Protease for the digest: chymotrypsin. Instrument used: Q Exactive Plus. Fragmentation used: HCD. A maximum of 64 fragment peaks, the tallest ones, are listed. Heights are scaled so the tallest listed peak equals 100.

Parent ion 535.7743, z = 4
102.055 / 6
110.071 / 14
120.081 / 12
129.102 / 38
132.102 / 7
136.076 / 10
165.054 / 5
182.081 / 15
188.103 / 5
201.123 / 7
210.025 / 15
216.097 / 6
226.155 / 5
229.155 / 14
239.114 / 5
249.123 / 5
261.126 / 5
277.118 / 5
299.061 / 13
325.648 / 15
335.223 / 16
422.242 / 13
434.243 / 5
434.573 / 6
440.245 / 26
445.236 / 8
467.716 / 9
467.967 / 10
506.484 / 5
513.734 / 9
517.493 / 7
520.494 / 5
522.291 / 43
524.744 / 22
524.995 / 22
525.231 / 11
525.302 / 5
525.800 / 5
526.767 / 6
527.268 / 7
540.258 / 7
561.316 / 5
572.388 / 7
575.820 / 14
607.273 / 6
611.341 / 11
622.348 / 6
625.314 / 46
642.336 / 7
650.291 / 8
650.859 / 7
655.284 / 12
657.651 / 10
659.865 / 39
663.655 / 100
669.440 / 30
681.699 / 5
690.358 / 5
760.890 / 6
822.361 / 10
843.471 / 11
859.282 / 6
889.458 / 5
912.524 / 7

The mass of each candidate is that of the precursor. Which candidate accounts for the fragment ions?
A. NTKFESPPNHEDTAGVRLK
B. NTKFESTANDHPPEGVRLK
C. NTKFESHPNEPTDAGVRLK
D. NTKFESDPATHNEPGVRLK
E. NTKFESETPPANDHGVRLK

It is D, NTKFESDPATHNEPGVRLK.

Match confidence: near certain
Fragment annotation: 572.388 y5+ | 669.440 y6+ | 335.223 y6++ | 912.524 y8+ | 575.820 y10++ | 611.341 y11++ | 659.865 y12++ | 440.245 y12+++ | 760.890 y14++ | 642.336 y17+++ | 216.097 b2+ | 822.361 b7+ | 129.102 y1-H2O+ | 650.859 y12-H2O++ | 188.103 a2+ | 650.291 internal PATHNE | 102.055 imm. E | 110.071 imm. H | 120.081 imm. F